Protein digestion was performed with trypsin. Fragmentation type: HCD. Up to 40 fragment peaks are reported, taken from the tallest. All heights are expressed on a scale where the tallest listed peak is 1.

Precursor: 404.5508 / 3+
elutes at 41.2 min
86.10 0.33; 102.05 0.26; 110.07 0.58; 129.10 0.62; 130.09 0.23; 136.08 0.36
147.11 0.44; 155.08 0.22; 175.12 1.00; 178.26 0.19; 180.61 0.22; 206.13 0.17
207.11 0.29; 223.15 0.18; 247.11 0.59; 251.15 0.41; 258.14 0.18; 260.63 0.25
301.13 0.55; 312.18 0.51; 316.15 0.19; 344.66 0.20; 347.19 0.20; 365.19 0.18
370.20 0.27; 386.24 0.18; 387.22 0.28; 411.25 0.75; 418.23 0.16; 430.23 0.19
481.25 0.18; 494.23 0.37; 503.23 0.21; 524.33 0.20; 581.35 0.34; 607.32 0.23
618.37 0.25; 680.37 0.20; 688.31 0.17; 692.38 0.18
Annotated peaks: 175.12 (y1 +R); 312.18 (y2 +H); 411.25 (y3 +V); 206.13 (y3^2+); 524.33 (y4 +I); 581.35 (y5 +G); 481.25 (y8^2+ +HDQ); 251.15 (b2 +HL); 503.23 (b4 +HD); 316.15 (b5^2+ +Q); 688.31 (b6 +G); 344.66 (b6^2+); 692.38 (y6-17); 370.20 (b3-18); 223.15 (a2); 86.10 (imm L/I); 110.07 (imm H)
Top candidate: HLHDQGIVHR
Reliability: firm
Chemical formula: C52H82N20O14 | Calculated monoisotopic mass: 1210.6319 Da | Precursor neutral mass: 1210.631 Da | Stretches of unproven order: H1-L2, H3-D4